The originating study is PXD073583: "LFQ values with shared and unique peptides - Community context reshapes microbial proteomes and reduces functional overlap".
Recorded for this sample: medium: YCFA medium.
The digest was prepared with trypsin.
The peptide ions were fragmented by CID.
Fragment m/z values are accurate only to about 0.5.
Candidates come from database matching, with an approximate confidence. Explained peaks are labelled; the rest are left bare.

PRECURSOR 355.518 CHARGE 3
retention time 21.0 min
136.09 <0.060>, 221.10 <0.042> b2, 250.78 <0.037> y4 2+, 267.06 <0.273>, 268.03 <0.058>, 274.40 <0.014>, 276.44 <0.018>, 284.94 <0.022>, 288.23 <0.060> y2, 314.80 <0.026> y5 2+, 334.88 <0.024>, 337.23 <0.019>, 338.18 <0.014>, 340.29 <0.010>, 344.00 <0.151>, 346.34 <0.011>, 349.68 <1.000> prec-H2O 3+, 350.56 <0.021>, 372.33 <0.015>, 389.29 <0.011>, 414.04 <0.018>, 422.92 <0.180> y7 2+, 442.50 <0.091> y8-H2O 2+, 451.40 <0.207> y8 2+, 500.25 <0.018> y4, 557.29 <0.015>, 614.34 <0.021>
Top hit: YGTDKPDLR (secure)
Formula: C46H73N13O16
Share of listed intensity explained: 68%
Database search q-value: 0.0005
Observed mass: 1063.532 Da